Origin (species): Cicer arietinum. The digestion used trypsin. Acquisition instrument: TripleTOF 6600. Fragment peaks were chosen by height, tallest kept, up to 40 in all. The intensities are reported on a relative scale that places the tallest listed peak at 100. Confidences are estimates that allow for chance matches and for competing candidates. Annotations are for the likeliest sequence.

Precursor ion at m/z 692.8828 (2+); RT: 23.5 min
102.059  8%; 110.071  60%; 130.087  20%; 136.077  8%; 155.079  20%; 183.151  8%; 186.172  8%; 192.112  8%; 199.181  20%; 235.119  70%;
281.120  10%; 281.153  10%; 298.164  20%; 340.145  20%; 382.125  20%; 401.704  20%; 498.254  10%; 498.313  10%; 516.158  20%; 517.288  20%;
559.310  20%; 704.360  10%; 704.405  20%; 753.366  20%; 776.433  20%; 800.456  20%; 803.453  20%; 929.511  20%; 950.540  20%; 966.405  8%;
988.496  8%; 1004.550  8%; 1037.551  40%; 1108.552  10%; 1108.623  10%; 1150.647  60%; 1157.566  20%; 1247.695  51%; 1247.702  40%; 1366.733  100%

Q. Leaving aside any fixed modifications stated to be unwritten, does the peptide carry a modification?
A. No modification to report.

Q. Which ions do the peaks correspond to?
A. 704.405 (y6); 803.453 (y7 +V); 950.540 (y8 +F); 1037.551 (y9 +S); 1150.647 (y10 +I); 1247.702 (y11 +P); 235.119 (b2 +HP); 130.087 (y1-NH3); 559.310 (y5-NH3); 1108.552 (b10-NH3); 110.071 (Imm-H)

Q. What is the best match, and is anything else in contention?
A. HPISFVQQTSLK (confidence 99%)

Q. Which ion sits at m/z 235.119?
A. That peak, m/z 235.119, is b2: the first 2 residues (HP), charge 1+.

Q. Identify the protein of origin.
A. Aspartyl protease family protein At5g10770-like (LOC101498706, A0A1S2Z2K4), residues 289 to 300 (shared; other genes: 1).